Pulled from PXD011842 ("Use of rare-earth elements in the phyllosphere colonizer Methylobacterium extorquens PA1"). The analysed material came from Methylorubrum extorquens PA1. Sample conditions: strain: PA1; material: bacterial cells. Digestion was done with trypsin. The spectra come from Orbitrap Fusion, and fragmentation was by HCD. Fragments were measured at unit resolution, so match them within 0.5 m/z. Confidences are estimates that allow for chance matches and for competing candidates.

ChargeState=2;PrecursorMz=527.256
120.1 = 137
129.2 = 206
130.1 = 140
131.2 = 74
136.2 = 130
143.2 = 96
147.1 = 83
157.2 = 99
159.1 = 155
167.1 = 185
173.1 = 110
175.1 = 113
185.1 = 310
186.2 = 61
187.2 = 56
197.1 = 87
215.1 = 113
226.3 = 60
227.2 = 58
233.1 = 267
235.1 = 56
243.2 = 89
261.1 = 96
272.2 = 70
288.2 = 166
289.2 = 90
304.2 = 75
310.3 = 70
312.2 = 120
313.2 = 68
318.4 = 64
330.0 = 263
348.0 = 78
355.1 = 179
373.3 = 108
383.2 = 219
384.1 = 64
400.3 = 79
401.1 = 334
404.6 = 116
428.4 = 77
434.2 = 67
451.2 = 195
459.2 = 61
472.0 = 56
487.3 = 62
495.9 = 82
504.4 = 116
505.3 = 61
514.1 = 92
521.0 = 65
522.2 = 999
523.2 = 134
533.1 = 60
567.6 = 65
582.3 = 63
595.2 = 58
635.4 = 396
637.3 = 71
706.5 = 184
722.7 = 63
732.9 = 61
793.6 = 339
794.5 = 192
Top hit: EMSAIAFER - 99%
Formula: C45H72N12O15S; Intensity explained: 46%; Observed mass: 1052.497 Da
Identified fragments: {"y1 +R": 175.1, "y2 +E": 304.2, "y3 +F": 451.2, "y4 +A": 522.2, "y5 +I": 635.4, "y5(2+)": 318.4, "y6 +A": 706.5, "y7 +S": 793.6, "b2 +EM": 261.1, "b3 +S": 348.0, "y1-H2O": 157.2, "y3-NH3": 434.2, "b2-H2O": 243.2, "b4-H2O": 401.1, "b5-H2O": 514.1, "a2": 233.1, "imm. F": 120.1, "y4 isotope": 523.2, "y7 isotope": 794.5}